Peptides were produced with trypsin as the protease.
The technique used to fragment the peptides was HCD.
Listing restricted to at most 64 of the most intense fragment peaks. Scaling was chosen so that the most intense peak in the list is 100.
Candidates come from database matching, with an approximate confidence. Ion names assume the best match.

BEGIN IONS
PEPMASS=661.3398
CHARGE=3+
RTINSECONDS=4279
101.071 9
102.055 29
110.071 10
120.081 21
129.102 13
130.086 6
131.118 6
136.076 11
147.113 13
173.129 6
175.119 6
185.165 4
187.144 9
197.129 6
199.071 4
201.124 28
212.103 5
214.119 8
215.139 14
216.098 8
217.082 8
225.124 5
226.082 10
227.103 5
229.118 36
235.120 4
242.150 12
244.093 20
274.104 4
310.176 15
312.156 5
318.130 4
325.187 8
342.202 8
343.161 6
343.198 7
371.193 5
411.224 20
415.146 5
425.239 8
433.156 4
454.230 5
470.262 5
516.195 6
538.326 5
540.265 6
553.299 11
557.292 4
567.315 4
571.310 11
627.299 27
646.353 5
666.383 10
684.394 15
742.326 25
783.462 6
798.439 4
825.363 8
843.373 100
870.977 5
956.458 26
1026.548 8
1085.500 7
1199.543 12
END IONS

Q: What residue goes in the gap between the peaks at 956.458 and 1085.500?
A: Gap 129.042: glutamate (E), residue mass 129.043.

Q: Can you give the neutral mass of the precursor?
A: Multiplying (m/z − 1.00728) by 3 gives a neutral mass of 1980.998 Da.

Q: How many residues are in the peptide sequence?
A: Its length is 17 residues.

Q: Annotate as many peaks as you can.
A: y1 = 147.113, y2 = 310.176, y3 = 411.224, y4 = 540.265, y5 = 627.299, y6 = 742.326, y7 = 843.373, y8 = 956.458, y9 = 1085.500, y10 = 1199.543, b2 = 229.118, b3 = 342.202, b4 = 470.262, b5 = 571.310, b6 = 684.394, b7 = 783.462, b9 = 1026.548, y1-H2O = 129.102, y1-NH3 = 130.086, y7-H2O = 825.363, b5-H2O = 553.299, b6-H2O = 666.383, a2 = 201.124, int(TL-CO) = 187.144, int(TL-H2O) = 197.129, int(TD-H2O) = 199.071, int(VN) = 214.119, int(TL) = 215.139, int(NE-CO) = 216.098, int(TD) = 217.082, int(NE-H2O) = 226.082, int(LQ) = 242.150, int(NE) = 244.093, int(SET) = 318.130, int(LQT-H2O) = 325.187, int(VNE) = 343.161, int(LQT) = 343.198, int(ELQ) = 371.193, int(TDSE) = 433.156, immonium Q = 101.071, immonium E = 102.055, immonium Y = 136.076

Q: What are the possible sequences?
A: VELQTLVNEITDSETYK (almost certain)

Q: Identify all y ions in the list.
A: y1, y2, y3, y4, y5, y6, y7, y8, y9 and y10.

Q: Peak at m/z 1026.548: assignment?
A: The ion b9 gives the peak at m/z 1026.548; it corresponds to the first 9 residues (VELQTLVNE), charge 1+.

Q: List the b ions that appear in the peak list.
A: b2, b3, b4, b5, b6, b7 and b9.